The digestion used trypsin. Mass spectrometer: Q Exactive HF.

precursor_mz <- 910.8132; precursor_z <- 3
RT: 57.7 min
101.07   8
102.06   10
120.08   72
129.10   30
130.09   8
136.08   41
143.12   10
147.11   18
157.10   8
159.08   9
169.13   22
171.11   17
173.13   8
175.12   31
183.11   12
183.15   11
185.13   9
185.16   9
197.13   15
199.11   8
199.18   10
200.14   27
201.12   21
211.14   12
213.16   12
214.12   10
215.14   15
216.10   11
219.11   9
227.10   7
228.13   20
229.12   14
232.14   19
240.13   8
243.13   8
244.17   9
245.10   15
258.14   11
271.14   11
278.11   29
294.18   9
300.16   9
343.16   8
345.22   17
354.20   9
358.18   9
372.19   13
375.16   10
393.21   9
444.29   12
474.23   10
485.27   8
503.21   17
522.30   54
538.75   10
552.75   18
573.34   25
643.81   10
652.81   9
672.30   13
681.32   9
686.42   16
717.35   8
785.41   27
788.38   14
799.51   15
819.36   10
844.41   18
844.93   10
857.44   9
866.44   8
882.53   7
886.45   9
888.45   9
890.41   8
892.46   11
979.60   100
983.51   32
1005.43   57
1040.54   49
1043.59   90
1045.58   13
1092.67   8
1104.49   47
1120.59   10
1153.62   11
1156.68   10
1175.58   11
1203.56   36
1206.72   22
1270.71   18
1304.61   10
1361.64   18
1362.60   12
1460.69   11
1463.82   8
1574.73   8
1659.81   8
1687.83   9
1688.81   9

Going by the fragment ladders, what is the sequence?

The precursor is at m/z 910.8132, its charge is 3+, and its neutral mass is 2729.418 Da.

The y-ion series, read from the C-terminus, with a start of 19.018 (water plus a proton):
y1 175.12: +156.10 = R
y2 232.14: +57.02 = G
y3 345.22: +113.08 = L/I
y4 444.29: +99.07 = V
y5 573.34: +129.05 = E
y6 686.42: +113.08 = L/I
y7 799.51: +113.09 = L/I
y9 1043.59: +244.08 = a mass that would fit D + E, or M(+15.99) + P
y10 1156.68: +113.09 = L/I
y11 1270.71: +114.03 = N
Delta mass, final y ion to intact peptide (MH+): 1459.72 = residues not identified by this step

Reading from the N-terminal end, the b series starts at a proton (1.007):
b2 219.11: +218.10 = a mass that would fit A + F
b? 819.36: +600.25 = residues not identified by this step
b? 890.41: +71.05 = A
b? 1005.43: +115.02 = D
b? 1104.49: +99.06 = V
b? 1203.56: +99.07 = V
b? 1304.61: +101.05 = T
b? 1361.64: +57.03 = G
b? 1460.69: +99.05 = V
b? 1574.73: +114.04 = N
b? 1687.83: +113.10 = L/I

Sequence with mass gaps: (218.10 Da)(600.25 Da)ADVVTGVNL(244.08 Da)LLEVLGR. Each L may be isoleucine.

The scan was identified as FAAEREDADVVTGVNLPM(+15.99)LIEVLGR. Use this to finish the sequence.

FA weighs 218.106, for the gap of 218.10.
AERED weighs 600.250, for the gap of 600.25.
PM(+15.99) weighs 244.088, for the gap of 244.08.
Peptide mass: 2729.406 Da (calculated).

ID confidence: 99%
Fragment ions: [(979.60, "y9-CH4SO"), (1043.59, "y9"), (120.08, "immonium F"), (1005.43, "b9"), (522.30, "y9++"), (1104.49, "b10"), (1203.56, "b11"), (175.12, "y1"), (573.34, "y5"), (1206.72, "y11-CH4SO"), (232.14, "y2"), (844.41, "b16++"), (1270.71, "y11"), (1361.64, "b13"), (552.75, "b10++"), (503.21, "b9++"), (345.22, "y3"), (686.42, "y6"), (799.51, "y7"), (372.19, "int(TGVN)"), (444.29, "y4"), (271.14, "int(GVN)"), (1175.58, "a11"), (258.14, "int(VTG)"), (1460.69, "b14"), (1156.68, "y10"), (643.81, "b12-H2O++"), (102.06, "immonium E"), (819.36, "b7"), (1304.61, "b12"), (358.18, "int(LPM(+15.99))"), (1687.83, "b16"), (681.32, "b13++"), (652.81, "b12++"), (219.11, "b2"), (1574.73, "b15"), (240.13, "int(VTG-H2O)"), (890.41, "b8")]